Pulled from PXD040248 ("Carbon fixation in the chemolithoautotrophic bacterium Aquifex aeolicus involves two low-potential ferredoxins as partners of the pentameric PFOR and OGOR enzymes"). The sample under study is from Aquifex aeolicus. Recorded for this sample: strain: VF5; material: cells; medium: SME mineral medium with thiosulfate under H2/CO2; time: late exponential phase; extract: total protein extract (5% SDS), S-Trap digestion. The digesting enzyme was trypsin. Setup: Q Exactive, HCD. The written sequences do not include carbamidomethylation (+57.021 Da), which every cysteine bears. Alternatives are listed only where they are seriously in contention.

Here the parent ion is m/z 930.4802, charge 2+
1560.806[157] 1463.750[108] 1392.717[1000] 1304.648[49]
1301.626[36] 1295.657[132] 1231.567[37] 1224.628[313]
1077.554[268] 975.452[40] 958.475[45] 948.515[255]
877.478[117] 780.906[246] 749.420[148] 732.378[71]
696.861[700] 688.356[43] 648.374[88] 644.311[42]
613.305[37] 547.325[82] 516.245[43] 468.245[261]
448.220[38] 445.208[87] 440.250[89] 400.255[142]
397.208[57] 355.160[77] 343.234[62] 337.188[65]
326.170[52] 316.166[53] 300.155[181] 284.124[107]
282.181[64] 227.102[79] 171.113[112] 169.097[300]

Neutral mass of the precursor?
Take the m/z, subtract 1.00728, multiply what remains by 2, and you get 1858.946 Da.

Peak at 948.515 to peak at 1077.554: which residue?
Observed difference: 129.039. Matching residue: glutamate (E). Residue mass: 129.043.

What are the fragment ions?
* 343.234 = y3
* 400.255 = y4
* 547.325 = y5
* 648.374 = y6
* 749.420 = y7
* 877.478 = y8
* 948.515 = y9
* 1077.554 = y10
* 1224.628 = y11
* 1295.657 = y12
* 1392.717 = y13
* 696.861 = y13^2
* 1463.750 = y14
* 732.378 = y14^2
* 1560.806 = y15
* 780.906 = y15^2
* 171.113 = b2
* 300.155 = b3
* 397.208 = b4
* 468.245 = b5
* 440.250 = a5
* 169.097 = internal PA
* 227.102 = internal EP
* 284.124 = internal GEP
* 316.166 = internal PAF
* 337.188 = internal PAPA
* 355.160 = internal GEPA
* 445.208 = internal PAFE
* 516.245 = internal PAFEA

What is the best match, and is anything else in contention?
LGEPAPAFEAQTTFGPVK
Assignment confidence: very high